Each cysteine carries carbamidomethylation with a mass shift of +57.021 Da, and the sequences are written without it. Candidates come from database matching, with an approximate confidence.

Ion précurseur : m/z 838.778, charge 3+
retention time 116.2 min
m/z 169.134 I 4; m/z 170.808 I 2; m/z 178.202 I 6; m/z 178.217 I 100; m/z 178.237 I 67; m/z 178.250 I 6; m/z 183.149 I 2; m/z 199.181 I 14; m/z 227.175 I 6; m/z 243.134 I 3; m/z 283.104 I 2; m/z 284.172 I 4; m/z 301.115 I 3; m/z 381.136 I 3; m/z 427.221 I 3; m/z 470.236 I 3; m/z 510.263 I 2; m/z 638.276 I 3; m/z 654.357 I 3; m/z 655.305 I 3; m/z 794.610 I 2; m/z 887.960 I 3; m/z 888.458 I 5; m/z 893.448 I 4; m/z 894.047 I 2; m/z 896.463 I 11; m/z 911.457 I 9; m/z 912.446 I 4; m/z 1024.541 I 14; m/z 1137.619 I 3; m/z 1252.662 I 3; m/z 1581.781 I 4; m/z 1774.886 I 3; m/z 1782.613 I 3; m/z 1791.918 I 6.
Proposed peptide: IIEGNPVPLTDNNIIEQALGEHK
Assignment confidence: high, 90%
Modified residues: none; Monoisotopic mass: 2513.3126 Da; Share of listed intensity explained: 30%; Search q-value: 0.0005; Neutral mass: 2513.312 Da; Peptide ends: one end was not made by the enzyme; Stretches of unproven order: E3-V7, P8-L9, T10-N13, E16-Q17, A18-L19, G20-E21, H22-K23
Fragment annotation: a2 at 199.18; b2 at 227.18; internal EGN-18 at 283.10; y2 at 284.17; internal EGN at 301.12; internal PLTD at 427.22; y4 at 470.24; y6 at 654.36; internal PLTDNN at 655.31; y8-18 at 893.45; y16(2+) at 896.46; y8 at 911.46; y9 at 1024.54; y10 at 1137.62; y14 at 1581.78; y16-17 at 1774.89; y16 at 1791.92

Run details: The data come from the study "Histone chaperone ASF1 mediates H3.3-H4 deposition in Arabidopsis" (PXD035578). Sample organism: Arabidopsis thaliana. Recorded for this sample: strain: Col-0; method: IP-MS, 140 min gradient, Orbitrap. The protein sample was treated with trypsin for digestion. Which fragmentation method? HCD.